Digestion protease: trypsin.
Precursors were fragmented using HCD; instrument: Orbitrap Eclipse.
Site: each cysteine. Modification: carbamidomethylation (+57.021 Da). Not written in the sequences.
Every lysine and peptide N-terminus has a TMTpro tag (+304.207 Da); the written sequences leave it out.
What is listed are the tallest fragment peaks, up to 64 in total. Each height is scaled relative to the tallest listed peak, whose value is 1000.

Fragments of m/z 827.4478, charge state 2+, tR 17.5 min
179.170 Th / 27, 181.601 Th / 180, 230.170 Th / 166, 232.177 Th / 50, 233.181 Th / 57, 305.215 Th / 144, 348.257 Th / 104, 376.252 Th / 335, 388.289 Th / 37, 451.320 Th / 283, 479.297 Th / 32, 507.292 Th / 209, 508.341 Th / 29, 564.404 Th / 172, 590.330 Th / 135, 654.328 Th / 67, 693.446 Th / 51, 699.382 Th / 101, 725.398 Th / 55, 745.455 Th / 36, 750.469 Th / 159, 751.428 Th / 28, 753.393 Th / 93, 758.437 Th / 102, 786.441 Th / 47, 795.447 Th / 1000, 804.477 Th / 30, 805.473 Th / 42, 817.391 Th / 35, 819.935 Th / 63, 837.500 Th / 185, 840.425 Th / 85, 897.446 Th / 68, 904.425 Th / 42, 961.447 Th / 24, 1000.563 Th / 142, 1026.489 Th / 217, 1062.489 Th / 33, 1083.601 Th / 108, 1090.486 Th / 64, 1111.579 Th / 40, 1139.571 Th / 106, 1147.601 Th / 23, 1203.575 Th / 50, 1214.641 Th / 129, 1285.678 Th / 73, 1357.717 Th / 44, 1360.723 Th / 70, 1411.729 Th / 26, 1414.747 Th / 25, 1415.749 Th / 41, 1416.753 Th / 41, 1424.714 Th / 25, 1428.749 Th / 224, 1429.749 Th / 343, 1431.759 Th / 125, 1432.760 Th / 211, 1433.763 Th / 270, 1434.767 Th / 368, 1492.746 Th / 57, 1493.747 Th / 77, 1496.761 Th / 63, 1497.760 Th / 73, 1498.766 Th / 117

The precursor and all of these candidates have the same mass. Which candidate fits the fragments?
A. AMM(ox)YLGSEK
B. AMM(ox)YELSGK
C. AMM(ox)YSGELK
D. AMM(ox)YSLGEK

The answer is C.

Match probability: 99%
Ions assigned: {"precursor-CH4SO 2+": 795.447, "b1": 376.252, "y1": 451.320, "b7-CH4SO": 1026.489, "b2": 507.292, "y5": 837.500, "y2": 564.404, "y4": 750.469, "tag ion": 305.215, "y6": 1000.563, "b3-CH4SO": 590.330, "y8-CH4SO": 1214.641, "y7-CH4SO": 1083.601, "b8-CH4SO": 1139.571, "a1": 348.257, "b4-CH4SO": 753.393, "b5-CH4SO": 840.425, "b6-CH4SO": 897.446, "b3": 654.328, "b7": 1090.486, "y3": 693.446, "b8": 1203.575, "b5": 904.425, "b4": 817.391, "a7": 1062.489, "a2": 479.297, "b6": 961.447, "y7": 1147.601}